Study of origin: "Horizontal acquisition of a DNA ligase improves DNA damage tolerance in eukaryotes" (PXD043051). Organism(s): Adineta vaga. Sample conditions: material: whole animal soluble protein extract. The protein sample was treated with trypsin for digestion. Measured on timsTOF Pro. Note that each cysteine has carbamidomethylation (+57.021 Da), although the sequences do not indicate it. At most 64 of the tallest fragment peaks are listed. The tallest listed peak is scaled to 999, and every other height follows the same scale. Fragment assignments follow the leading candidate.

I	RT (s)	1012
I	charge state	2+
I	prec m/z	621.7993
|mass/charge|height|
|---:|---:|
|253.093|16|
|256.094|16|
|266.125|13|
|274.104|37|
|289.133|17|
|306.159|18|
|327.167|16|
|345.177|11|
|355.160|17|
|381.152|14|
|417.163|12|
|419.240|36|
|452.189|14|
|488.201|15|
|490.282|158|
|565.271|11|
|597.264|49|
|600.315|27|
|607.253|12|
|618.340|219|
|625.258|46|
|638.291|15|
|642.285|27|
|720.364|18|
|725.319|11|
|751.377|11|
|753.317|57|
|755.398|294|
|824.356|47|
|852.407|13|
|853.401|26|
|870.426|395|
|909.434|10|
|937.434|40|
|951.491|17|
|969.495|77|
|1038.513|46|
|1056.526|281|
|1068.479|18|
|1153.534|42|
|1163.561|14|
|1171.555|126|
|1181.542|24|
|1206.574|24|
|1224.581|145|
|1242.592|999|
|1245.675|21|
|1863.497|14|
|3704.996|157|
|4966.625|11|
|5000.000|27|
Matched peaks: 1242.59 is parent; 870.43 is y7; 755.40 is y6; 1056.53 is y9; 618.34 is y5; 490.28 is y4; 1171.56 is y10; 969.50 is y8; 753.32 is b7; 597.26 is a6; 824.36 is b8; 625.26 is b6; 1038.51 is y9-H2O; 1153.53 is y10-H2O; 937.43 is b9; 274.10 is b3; 419.24 is y3; 853.40 is y7-NH3; 306.16 is y2; 1068.48 is b10; 951.49 is y8-H2O; 289.13 is y2-NH3; 355.16 is b4-H2O; 256.09 is b3-H2O; 253.09 is internal-DH; 488.20 is b5; 381.15 is internal-DHQ; 452.19 is internal-DHQA; 266.13 is internal-HQ; 852.41 is y7-H2O; 417.16 is internal-DSVD; 607.25 is b6-H2O; 725.32 is a7
Putative peptide: ADSVDHQALMR, probability 99%
Formula: C50H83N17O18S
Monoisotopic mass: 1241.5823 Da
Backbone bonds with an ion: 10 of 10
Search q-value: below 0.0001
Order taken from the database: none